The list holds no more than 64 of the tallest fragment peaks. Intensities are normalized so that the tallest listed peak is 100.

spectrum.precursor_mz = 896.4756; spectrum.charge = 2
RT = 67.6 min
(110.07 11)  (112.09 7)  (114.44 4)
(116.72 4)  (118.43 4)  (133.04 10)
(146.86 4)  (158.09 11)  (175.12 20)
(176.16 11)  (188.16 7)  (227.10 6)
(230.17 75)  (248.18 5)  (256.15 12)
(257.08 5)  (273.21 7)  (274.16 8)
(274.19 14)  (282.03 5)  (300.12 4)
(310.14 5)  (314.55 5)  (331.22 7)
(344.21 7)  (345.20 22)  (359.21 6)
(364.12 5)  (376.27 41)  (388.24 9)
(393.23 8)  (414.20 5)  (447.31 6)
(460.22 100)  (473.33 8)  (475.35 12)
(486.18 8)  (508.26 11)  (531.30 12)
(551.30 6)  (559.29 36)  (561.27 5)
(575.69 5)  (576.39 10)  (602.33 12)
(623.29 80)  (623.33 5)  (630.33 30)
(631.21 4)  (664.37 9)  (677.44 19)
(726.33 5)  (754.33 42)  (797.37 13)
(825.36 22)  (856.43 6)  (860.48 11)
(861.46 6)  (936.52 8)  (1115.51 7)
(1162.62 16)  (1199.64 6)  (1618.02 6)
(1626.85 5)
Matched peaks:
m/z 376.27: y1
m/z 475.35: y2
m/z 576.39: y3
m/z 677.44: y4
m/z 936.52: y7
m/z 1162.62: y9
m/z 345.20: b1
m/z 460.22: b2
m/z 559.29: b3
m/z 630.33: b4
m/z 856.43: b6
m/z 1115.51: b9
m/z 531.30: a3
m/z 602.33: a4
m/z 486.18: int PESGD
m/z 230.17: intact tag
Peptide: (+229.16)-DDVAPESGDTTVK(+229.16)
Confidence in the match: firm, 99%
Formula: C70[13C]8H128N16[15N]2O29 | Mass error: +3.5 ppm | Share of listed intensity explained: 47% | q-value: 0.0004 | Protein: Ribosomal L1 domain-containing protein 1 (RSL1D1, O76021) | Protein positions: 319-331 | Order not shown by the fragments: P5-E6, S7-D9

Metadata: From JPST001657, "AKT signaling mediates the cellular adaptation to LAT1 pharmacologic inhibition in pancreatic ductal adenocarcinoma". The material is from Homo sapiens. Sample details: strain: MIA PaCa-2; material: cells. The digest was prepared with trypsin. Spectra from Q Exactive.